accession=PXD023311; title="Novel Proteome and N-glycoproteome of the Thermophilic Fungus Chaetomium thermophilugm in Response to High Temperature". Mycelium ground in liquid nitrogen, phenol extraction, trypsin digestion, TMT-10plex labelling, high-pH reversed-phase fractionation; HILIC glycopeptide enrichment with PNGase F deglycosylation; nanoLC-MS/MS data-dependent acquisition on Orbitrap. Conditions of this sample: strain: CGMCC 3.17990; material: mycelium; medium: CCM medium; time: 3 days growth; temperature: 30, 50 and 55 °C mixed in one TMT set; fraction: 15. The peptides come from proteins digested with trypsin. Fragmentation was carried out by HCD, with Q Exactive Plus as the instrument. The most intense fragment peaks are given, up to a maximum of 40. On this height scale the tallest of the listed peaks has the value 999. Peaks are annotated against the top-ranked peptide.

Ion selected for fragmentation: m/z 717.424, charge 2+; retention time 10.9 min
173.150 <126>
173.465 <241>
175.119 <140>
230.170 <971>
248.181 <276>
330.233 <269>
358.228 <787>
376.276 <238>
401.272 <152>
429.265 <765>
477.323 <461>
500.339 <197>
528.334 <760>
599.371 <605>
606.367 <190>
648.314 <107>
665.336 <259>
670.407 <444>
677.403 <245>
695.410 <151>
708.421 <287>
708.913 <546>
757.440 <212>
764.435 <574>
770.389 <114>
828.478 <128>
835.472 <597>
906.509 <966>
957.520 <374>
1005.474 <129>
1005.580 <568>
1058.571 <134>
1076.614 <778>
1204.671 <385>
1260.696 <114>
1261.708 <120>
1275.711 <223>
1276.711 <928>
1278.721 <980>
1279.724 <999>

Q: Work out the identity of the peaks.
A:
376.276 → y1
477.323 → y2
606.367 → y3
677.403 → y4
764.435 → y5
835.472 → y6
906.509 → y7
1005.580 → y8
1076.614 → y9
358.228 → b1
429.265 → b2
528.334 → b3
599.371 → b4
670.407 → b5
757.440 → b6
828.478 → b7
957.520 → b8
1058.571 → b9
330.233 → a1
401.272 → a2
500.339 → a3
708.421 → parent-18^2
708.913 → parent-17^2
230.170 → whole tag

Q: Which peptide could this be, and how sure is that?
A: [+229.1629]-QAVAASAETK[+229.1629]
Confidence: 99%

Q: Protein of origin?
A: Putative cell fusion protein (CTHT_0014600, G0S1S1, Chaetomium thermophilum), residues 939 to 948.